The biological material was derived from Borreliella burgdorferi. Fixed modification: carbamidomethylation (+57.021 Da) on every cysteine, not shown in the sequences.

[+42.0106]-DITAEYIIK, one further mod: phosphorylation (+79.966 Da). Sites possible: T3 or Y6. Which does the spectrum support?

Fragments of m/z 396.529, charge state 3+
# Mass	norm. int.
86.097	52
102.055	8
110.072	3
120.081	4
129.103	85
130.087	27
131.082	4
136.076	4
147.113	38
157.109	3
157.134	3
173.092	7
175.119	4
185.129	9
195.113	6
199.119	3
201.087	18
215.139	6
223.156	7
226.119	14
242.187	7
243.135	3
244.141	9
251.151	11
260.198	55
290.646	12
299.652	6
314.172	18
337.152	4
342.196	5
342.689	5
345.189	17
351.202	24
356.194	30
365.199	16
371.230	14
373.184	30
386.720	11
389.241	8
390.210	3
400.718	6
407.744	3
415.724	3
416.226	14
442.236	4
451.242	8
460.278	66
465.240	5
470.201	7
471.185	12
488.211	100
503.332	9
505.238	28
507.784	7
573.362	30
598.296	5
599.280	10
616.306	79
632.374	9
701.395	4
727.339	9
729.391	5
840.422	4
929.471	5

Placement on Y6 fits y5^2+ at 373.184 and y4 at 616.306; placement on T3 does not. The answer is Y6, corresponding to [+42.0106]-DITAEY[+79.9663]IIK.

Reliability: high
Labelled peaks:
ion	m/z
L/I immonium	86.097
E immonium	102.055
y1-18	129.103
y1-17	130.087
Y immonium	136.076
y1	147.113
y2-18	242.187
a2	243.135
y2	260.198
y5^2+	373.184
internal Y[+79.9663]II	470.201
y4-18	598.296
y4-17	599.280
y4	616.306
y5-18	727.339